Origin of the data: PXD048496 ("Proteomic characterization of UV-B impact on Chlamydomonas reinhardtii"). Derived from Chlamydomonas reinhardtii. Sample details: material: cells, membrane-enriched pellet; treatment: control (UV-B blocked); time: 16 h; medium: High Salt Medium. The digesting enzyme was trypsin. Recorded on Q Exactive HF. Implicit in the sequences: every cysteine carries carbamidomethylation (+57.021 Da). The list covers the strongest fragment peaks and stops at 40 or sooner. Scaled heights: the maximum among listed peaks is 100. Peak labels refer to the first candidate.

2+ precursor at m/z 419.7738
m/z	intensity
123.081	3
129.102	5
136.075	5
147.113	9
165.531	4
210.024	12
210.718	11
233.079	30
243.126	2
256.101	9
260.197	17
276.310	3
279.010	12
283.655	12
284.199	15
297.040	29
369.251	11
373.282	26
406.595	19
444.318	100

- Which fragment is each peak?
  {"129.102": "y1-H2O", "147.113": "y1", "260.197": "y2", "284.199": "internal ALV", "373.282": "y3", "444.318": "y4"}

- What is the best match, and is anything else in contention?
  (pyro)-QALVALLK [near certain, 98%]

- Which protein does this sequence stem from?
  Nucleoplasmin-like domain-containing protein (CHLRE_12g551050v5, A0A2K3D658), residues 318 to 325.

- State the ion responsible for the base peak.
  The signal at m/z 444.318 is annotated y4: the last 4 residues (ALLK), charge 1+.

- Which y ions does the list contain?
  y1, y2, y3 and y4.

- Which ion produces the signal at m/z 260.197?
  m/z 260.197 is due to y2, that is, the last 2 residues (LK), charge 1+.